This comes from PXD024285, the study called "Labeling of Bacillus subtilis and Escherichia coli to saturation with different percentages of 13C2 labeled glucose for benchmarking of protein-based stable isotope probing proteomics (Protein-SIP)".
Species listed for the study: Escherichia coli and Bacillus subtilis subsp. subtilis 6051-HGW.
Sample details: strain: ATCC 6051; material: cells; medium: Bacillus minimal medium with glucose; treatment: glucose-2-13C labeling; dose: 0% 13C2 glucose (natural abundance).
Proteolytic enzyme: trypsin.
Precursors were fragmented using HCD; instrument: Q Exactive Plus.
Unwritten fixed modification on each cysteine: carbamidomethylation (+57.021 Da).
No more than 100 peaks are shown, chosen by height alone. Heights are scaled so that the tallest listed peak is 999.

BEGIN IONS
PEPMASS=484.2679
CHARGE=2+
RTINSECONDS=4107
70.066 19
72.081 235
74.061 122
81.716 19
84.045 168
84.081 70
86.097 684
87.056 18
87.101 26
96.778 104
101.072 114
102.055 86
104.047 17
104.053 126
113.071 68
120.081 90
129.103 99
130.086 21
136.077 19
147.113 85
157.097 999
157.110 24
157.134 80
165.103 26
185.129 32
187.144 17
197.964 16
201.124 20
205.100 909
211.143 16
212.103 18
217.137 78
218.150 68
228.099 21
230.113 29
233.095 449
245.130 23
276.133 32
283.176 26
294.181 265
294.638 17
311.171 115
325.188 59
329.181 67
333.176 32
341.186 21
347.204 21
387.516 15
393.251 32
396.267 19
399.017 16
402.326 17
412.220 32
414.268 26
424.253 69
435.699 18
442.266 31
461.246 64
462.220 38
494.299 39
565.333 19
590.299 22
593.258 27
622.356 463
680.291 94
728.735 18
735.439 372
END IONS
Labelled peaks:
- 205.10: a2
- 86.10: immonium L/I
- 622.36: y6
- 233.10: b2
- 735.44: y7
- 294.18: y2
- 72.08: immonium V
- 104.05: immonium M
- 74.06: a1
- 129.10: y1-H2O
- 120.08: immonium F
- 147.11: y1
- 217.14: internal MI-CO
- 84.08: immonium K-NH3
- 329.18: internal GATV
- 494.30: y4
- 393.25: y3
- 230.11: internal GAT
- 87.10: immonium L/I 13C
- 245.13: internal MI
- 130.09: y1-NH3
- 201.12: internal TV
- 565.33: y5
- 212.10: internal GAT-H2O
Proposed sequence: TMIGATVFK - near certain
Chemical formula: C44H74N10O12S; Share of listed intensity explained: 61%; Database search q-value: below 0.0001; Protein's organism: Bacillus subtilis; Residues whose order the peaks leave open: T1-M2